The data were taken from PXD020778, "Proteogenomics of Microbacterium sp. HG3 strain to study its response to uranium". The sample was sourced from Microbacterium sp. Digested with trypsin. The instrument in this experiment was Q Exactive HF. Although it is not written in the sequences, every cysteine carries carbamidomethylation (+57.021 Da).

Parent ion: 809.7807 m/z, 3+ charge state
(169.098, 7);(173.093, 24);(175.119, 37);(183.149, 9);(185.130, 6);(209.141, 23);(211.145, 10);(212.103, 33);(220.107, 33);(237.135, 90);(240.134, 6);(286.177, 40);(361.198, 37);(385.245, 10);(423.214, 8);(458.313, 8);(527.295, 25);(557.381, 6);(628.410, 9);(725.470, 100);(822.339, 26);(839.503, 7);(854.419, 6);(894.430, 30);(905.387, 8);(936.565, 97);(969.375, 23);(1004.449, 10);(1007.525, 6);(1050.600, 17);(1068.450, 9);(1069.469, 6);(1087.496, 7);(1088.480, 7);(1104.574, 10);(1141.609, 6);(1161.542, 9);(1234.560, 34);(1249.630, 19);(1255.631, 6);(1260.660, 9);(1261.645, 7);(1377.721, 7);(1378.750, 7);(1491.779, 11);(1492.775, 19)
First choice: VHWDLRAELEKNPNPAVALVR
Certainty: 0.99
Mass error: +0.8 ppm
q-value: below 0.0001
Measured neutral mass: 2426.320 Da
Residues the ladder does not order: V1-H2, D4-E8, L9-E10, A18-V20
Labelled peaks: 169.098 (int. PA); 175.119 (y1); 185.130 (int. AL); 209.141 (a2); 212.103 (int. NP); 237.135 (b2); 423.214 (b3); 458.313 (y4); 557.381 (y5); 628.410 (y6); 725.470 (y7); 839.503 (y8); 936.565 (y9); 1007.525 (b8); 1050.600 (y10); 1249.630 (b10); 1377.721 (b11); 1491.779 (b12); 1492.775 (b12 iso1)
Likely co-fragmented peptide: TALVFGQMDEPPGTR, charge 2, m/z 809.90; its peaks: 173.093 (b2); 286.177 (b3); 385.245 (b4); 527.295 (y5); 1234.560 (y11)